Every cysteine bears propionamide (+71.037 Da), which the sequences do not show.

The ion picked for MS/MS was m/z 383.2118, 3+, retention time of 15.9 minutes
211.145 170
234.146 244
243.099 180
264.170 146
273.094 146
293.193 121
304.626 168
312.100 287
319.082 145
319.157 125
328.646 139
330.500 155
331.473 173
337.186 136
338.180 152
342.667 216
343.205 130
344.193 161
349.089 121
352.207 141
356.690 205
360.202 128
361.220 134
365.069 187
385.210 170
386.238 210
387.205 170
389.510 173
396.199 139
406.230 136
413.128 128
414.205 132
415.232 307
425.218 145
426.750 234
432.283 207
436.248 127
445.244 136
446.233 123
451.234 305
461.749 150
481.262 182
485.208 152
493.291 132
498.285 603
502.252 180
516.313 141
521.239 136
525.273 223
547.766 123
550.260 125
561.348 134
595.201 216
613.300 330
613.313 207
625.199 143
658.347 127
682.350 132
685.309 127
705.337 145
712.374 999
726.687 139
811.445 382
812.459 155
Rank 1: [Gln->pyro-Glu]-QKPVVDHSVR [confident, 98%]
Formula: C50H82N16O15 | Mass error: -0.9 ppm | Matched intensity: 30% | Bonds covered: 5 of 9 | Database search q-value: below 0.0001 | Source protein: Mast/stem cell growth factor receptor Kit (KIT, P10721) | Species: Homo sapiens | Measured neutral mass: 1146.614 Da | Stretches of unproven order: Q1-P3, S8-R10
Matched peaks:
337.186 b3
343.205 y3-H2O
344.193 y3-NH3
356.690 y6^2+
361.220 y3
385.210 b7-H2O^2+
406.230 y7^2+
436.248 b4
446.233 y8-NH3^2+
498.285 y4
613.300 y5
712.374 y6
811.445 y7

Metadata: The sample comes from Homo sapiens. Sample conditions: material: cerebral cortex; clinical group: Alzheimer disease; extract: sarkosyl-insoluble fraction. Digestion enzyme: trypsin. Acquisition instrument: timsTOF Pro.